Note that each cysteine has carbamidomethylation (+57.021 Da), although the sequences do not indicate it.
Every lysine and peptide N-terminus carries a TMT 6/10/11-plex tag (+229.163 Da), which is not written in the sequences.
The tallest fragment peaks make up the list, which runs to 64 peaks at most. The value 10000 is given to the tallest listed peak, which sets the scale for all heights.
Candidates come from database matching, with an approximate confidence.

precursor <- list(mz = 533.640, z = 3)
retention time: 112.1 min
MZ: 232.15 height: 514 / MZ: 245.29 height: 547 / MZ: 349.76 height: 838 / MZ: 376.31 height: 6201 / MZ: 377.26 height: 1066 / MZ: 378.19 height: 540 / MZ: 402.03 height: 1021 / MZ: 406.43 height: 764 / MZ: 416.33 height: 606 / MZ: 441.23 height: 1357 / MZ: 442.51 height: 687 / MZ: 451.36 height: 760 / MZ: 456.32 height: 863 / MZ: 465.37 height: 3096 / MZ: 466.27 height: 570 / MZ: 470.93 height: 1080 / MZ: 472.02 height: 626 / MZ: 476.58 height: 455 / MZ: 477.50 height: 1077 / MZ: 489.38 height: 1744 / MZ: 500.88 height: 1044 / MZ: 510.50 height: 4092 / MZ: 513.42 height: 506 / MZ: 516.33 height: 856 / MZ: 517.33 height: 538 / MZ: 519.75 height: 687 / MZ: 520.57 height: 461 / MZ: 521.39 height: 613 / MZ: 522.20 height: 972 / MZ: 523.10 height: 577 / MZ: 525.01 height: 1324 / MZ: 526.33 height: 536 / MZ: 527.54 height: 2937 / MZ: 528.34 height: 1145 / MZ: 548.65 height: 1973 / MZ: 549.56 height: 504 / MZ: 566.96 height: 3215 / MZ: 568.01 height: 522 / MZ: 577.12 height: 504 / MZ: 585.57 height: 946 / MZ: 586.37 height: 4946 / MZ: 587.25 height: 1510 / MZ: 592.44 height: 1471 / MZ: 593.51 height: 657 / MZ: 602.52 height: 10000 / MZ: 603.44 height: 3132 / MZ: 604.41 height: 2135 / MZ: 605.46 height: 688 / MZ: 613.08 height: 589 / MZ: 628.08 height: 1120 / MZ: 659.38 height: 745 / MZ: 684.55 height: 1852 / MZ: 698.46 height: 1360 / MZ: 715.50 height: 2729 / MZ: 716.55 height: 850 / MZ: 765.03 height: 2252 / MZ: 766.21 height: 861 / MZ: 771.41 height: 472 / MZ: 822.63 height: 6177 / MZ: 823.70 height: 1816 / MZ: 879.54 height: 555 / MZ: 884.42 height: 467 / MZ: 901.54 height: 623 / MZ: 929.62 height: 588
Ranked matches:
  NQLILENEALGR: 0.90
Molecular formula: C66[13C]4H120N19[15N]O22
Intensity explained: 11%
Cleavages seen: 5 of 11
Protein match: Golgin-45 (BLZF1, Q9H2G9)
Position in protein: 185-196
Organism: Homo sapiens
Observed mass: 1597.898 Da
Residues the ladder does not order: N1-I4, L5-E6, N7-E8, G11-R12
Fragment assignments: y2 (232.15), y4 (416.33), y8++ (451.36), b6++ (470.93), b8++ (592.44), b9++ (628.08), y6 (659.38), b10++ (684.55), b4 (698.46), y8 (901.54)

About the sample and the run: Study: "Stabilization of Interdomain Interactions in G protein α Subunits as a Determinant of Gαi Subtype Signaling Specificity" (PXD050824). Material from Homo sapiens was analysed. Proximity-labeling proteomics compared the interaction partners of the closely related G protein subunits Gαi1 and Gαi2 to explain why Gαi1 engages targets such as PDZ-RhoGEF more strongly. Labeled proteins were digested on bead, multiplexed with TMT 11-plex and fractionated, so each run mixes all conditions. On-bead tryptic digestion of proximity-labeled proteins, TMT 11-plex labeling, high-pH reversed-phase fractionation into eight fractions; nanoLC C18 50 cm, Orbitrap Fusion with multinotch SPS-MS3 quantitation. Protease: trypsin. The mass spectrometer used was Orbitrap Fusion, with CID as the fragmentation method. Fragment m/z values are accurate only to about 0.5.